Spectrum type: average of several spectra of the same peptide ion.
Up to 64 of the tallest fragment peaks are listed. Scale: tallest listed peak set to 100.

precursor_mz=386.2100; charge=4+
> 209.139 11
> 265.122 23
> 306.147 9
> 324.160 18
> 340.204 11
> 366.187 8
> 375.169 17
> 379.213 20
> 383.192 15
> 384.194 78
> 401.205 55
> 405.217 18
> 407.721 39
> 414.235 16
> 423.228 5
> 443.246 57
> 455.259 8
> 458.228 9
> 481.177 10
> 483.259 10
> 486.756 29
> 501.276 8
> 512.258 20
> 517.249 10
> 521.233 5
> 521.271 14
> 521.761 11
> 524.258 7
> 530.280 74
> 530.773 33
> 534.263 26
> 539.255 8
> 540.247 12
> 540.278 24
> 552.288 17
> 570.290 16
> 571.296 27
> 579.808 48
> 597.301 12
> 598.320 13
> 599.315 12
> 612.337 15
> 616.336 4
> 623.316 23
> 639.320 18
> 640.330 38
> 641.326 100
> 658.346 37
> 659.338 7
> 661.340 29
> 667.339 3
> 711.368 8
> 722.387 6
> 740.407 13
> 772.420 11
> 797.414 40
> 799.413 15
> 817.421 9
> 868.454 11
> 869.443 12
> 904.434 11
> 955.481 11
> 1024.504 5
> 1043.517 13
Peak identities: y3 +PER = 401.21; y5 +TR = 658.35; y6++ +V = 379.21; y7++ +G = 407.72; y8++ +A = 443.25; y9++ +S = 486.76; y11++ +VS = 579.81; b3 +FVH = 384.19; b4 +V = 483.26; b5 +S = 570.29; b11++ = 571.30; y3-H2O = 383.19; y4-NH3 = 540.28; y5-H2O = 640.33; y5-NH3 = 641.33; y7-NH3 = 797.41; y8-NH3 = 868.45; y9-NH3 = 955.48; y10-H2O++ = 521.27; y10-NH3++ = 521.76; b3-H2O = 366.19; b5-H2O = 552.29; b6-H2O = 639.32; a4 = 455.26; HVS-H2O internal = 306.15; HVS internal = 324.16; GVTR internal = 414.24; VHVS internal = 423.23; y5 13C = 659.34; y8-NH3 13C = 869.44
Interpretation: FVHVSSAGVTRPER
Confidence: very strong, 99%
Formula: C67H108N22O20; Calculated monoisotopic mass: 1540.8110 Da; Matched intensity: 61%; Cleavages seen: 8 of 13; Order not shown by the fragments: F1-H3, T10-R11, P12-R14

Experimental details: The material is from Zea mays. Fragmentation | CID.